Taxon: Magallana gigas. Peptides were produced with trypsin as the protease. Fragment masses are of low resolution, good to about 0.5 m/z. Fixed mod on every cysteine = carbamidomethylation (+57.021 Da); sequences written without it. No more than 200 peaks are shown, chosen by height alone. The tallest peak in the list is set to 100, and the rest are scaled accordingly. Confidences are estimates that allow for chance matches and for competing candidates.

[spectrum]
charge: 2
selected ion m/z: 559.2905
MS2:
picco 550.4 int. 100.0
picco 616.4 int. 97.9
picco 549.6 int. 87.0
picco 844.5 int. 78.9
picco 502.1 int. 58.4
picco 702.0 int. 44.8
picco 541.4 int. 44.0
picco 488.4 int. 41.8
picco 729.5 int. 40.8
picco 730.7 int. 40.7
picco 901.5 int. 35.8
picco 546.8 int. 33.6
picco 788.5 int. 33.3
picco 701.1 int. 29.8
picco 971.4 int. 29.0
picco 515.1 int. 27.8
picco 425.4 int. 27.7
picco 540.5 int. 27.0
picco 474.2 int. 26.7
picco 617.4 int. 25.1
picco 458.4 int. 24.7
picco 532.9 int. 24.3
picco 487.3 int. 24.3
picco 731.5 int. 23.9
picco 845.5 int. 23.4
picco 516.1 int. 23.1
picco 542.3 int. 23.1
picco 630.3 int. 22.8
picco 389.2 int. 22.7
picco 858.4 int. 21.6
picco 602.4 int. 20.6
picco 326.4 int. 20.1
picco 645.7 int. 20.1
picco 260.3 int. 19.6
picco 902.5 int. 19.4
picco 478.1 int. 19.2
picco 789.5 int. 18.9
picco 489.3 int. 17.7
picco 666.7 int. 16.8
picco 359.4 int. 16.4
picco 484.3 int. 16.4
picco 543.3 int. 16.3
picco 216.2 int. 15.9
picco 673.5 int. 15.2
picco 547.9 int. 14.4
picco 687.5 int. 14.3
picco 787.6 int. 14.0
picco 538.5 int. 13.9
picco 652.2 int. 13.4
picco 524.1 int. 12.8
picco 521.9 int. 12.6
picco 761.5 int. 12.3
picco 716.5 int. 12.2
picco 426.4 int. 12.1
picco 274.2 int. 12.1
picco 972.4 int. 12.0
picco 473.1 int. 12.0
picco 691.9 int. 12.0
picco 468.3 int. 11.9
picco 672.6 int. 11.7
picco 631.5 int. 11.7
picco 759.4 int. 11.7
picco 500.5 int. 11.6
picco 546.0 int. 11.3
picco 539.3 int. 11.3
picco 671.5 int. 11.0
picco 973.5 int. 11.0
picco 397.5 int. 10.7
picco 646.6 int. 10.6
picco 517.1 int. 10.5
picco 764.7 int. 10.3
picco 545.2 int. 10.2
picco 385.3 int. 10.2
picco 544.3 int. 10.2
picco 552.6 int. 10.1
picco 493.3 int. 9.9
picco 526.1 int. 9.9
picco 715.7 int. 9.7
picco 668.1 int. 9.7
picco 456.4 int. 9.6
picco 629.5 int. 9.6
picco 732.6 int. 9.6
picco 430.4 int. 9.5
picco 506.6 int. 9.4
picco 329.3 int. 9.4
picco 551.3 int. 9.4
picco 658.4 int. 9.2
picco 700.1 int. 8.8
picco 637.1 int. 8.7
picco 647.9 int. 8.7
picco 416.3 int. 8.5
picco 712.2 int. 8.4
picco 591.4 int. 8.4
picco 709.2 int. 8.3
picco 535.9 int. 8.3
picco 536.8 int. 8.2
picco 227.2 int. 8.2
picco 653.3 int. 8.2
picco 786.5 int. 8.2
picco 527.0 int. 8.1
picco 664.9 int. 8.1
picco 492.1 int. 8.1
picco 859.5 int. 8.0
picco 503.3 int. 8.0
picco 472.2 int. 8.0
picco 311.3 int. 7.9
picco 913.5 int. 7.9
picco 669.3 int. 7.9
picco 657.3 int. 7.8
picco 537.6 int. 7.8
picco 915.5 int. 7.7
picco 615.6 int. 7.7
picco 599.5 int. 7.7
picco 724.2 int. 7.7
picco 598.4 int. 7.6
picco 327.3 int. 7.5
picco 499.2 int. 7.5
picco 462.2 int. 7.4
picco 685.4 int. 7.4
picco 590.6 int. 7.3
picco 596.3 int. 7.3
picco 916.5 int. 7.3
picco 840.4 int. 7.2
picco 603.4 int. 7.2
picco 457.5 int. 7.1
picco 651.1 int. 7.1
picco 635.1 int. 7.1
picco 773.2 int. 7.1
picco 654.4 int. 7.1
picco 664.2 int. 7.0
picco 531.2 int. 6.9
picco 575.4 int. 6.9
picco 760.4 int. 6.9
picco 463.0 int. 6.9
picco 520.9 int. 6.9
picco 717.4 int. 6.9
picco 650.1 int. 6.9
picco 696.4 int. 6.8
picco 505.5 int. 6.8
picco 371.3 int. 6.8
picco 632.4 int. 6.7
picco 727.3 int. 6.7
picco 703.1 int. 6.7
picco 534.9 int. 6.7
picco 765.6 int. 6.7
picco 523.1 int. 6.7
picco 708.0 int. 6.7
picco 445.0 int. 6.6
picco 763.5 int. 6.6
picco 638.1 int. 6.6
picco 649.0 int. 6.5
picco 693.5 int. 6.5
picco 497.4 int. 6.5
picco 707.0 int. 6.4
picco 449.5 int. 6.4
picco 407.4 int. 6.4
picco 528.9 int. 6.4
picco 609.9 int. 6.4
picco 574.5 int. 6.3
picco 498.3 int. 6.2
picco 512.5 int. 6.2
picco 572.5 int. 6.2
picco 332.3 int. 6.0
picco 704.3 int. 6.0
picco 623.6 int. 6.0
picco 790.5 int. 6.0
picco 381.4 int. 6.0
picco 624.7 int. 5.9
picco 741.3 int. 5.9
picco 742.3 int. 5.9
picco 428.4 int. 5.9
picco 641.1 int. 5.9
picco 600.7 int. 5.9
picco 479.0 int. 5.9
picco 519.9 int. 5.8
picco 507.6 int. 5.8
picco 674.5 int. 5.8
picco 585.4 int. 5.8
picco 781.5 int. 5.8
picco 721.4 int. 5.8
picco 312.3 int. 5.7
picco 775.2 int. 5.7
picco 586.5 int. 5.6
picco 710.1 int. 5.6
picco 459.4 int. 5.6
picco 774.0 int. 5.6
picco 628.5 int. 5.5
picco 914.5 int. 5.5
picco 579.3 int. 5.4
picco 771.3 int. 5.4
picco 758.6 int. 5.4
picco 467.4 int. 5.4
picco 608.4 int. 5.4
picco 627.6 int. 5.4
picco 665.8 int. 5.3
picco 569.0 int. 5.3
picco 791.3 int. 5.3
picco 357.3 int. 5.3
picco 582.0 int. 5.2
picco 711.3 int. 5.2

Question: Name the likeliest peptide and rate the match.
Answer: SGEDIQEVLK
Match probability: 99%
Alternatives: -

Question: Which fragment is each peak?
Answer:
y2: 260.3
b3: 274.2
b4: 389.2
b5-H2O: 484.3
y4: 488.4
y4 isotope: 489.3
b5: 502.1
b5 isotope: 503.3
prec-H2O++: 550.4
y5-H2O: 598.4
y5: 616.4
y5 isotope: 617.4
b6: 630.3
b6 isotope: 631.5
y6: 729.5
b7-H2O: 741.3
b7: 759.4
b7 isotope: 760.4
b8-H2O: 840.4
y7: 844.5
y7 isotope: 845.5
b8: 858.4
b8 isotope: 859.5
b9: 971.4
b9 isotope: 972.4

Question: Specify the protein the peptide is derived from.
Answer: Heat shock 70 kDa protein 12A (CGI_10024620, K1S3Z3), residues 395 to 404; number of other genes with the same peptide: 3.